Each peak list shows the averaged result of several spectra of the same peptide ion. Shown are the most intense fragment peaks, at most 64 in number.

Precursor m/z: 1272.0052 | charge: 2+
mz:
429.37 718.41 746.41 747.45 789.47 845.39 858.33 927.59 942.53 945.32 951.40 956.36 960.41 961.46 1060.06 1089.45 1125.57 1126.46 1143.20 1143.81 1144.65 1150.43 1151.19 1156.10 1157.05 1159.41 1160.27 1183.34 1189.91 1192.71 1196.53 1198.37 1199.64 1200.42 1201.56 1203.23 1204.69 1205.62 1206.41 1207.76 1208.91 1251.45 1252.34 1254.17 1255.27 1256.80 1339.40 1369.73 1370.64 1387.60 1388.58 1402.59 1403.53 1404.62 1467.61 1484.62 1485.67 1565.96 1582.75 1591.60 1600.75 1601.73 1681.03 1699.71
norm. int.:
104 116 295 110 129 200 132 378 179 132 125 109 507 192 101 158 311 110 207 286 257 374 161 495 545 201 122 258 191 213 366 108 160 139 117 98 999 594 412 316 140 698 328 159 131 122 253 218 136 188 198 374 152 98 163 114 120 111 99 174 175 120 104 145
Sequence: (me2)-SIAEMGEVDEDSES(ph)S(ph)AK(me2)EEEK(me2) (prob. 50%); else (me2)-SIAEMGEVDEDS(ph)ESS(ph)AK(me2)EEEK(me2) (prob. 35%); else (me2)-SIAEMGEVDEDS(ph)ES(ph)SAK(me2)EEEK(me2) (prob. 10%)
Assigned peaks (first sequence):
1204.69	b11
1205.62	b11 isotope
960.41	b9
1402.59	b13-H2O
746.41	b7
1339.40	y10
845.39	b8
961.46	b9 isotope
942.53	b9-H2O or b17-H3PO4++
1600.75	y13-H3PO4
1089.45	b10
1403.53	b13-H2O isotope
1699.71	y14-H3PO4
858.33	y7-H3PO4
789.47	y6
1601.73	y13-H3PO4 isotope
1485.67	y12-H3PO4
718.41	y5
747.45	b7 isotope
956.36	y7
429.37	b4

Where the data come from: The sample was obtained from Arabidopsis thaliana. Fragmentation technique: CID. Fragment m/z values are accurate only to about 0.5.